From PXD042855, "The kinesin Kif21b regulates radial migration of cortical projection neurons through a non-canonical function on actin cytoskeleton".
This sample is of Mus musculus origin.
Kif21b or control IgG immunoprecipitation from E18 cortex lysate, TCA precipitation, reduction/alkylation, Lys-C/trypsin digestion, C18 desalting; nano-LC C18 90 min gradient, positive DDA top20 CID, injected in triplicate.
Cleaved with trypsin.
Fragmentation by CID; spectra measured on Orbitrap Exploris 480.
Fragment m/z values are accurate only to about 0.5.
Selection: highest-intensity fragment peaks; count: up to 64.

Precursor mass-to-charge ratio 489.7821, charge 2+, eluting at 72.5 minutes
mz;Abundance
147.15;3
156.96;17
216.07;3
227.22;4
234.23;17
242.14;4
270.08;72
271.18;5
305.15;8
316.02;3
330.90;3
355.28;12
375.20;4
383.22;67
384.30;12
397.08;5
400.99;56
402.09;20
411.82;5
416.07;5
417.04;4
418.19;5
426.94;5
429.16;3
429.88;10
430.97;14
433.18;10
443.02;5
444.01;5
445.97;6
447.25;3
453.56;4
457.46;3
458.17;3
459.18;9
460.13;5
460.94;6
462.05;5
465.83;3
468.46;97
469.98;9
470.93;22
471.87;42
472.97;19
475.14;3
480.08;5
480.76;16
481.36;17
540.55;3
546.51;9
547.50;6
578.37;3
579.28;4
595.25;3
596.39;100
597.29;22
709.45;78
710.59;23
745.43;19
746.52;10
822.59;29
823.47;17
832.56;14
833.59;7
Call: VGIYGWRK [0.35]; [+43.0058]-LIIYAQSK [0.20]; none of these [0.45]
Annotated peaks (best match): y1+ (147.15) | y4+ (546.51) | y5+ (709.45) | y5++ (355.28) | y6+ (822.59) | b2+ (156.96) | b3+ (270.08) | b4+ (433.18) | b7+ (832.56) | a3+ (242.14) | p-H2O++ (480.76) | y5+ isotope (710.59) | y6+ isotope (823.47) | b7+ isotope (833.59)